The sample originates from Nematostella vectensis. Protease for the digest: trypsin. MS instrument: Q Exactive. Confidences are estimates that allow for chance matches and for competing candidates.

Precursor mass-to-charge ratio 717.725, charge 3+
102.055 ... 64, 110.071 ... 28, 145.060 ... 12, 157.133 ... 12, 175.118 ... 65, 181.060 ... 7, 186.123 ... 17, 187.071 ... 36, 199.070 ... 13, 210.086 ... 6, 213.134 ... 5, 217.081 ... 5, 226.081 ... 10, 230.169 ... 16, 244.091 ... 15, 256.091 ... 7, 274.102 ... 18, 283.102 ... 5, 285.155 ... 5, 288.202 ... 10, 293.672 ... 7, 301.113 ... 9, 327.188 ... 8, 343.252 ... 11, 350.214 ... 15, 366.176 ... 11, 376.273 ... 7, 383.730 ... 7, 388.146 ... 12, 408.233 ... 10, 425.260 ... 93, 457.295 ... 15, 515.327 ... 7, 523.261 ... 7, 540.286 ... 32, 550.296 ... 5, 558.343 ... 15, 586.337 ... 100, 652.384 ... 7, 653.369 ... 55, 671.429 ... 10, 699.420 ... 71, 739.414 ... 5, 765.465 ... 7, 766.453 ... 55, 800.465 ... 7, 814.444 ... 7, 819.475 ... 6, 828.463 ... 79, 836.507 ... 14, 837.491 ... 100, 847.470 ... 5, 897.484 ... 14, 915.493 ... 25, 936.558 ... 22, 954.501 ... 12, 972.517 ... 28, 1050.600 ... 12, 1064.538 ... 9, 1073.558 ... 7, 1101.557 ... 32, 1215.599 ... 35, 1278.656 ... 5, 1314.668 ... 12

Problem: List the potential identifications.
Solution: [TMT6plex]-LNEIESGENVAILN[Deamidated]HLR [near certain]

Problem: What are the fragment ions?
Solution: 102.06 [imm(E)], 110.07 [imm(H)], 145.06 [int(SG)], 175.12 [y(1)], 187.07 [int(GE)], 199.07 [int(ES-H2O)], 213.13 [y(3)++], 217.08 [int(ES)], 226.08 [int(NE-H2O)], 230.17 [whole tag], 244.09 [int(NE)], 256.09 [int(ESG-H2O)], 274.10 [int(ESG)], 283.10 [int(GEN-H2O)], 285.16 [int(NVA)], 288.20 [y(2)], 301.11 [int(GEN)], 327.19 [y(5)++], 343.25 [b(1)], 366.18 [int(LN[Deamidated]H)], 383.73 [y(6)++], 388.15 [int(SGEN)], 408.23 [y(3)-NH3], 425.26 [y(3)], 457.30 [b(2)], 523.26 [y(4)-NH3], 540.29 [y(4)], 558.34 [a(3)], 586.34 [b(3)], 653.37 [y(5)], 671.43 [a(4)], 699.42 [b(4)], 766.45 [y(6)], 800.47 [a(5)], 828.46 [b(5)], 837.49 [y(7)], 897.48 [b(6)-H2O], 915.49 [b(6)], 936.56 [y(8)], 954.50 [b(7)-H2O], 972.52 [b(7)], 1050.60 [y(9)], 1073.56 [a(8)], 1101.56 [b(8)], 1215.60 [b(9)], 1314.67 [b(10)]

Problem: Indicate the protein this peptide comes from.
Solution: Coiled-coil domain-containing protein 93 (NEMVEDRAFT_v1g90329, A7RQW5), residues 356 to 372.

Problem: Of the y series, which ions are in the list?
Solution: y1, y2, y3, y4, y5, y6, y7, y8 and y9.

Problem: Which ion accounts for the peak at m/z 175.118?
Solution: The ion observed at m/z 175.118 is y(1). It represents the last residue (R), charge 1+.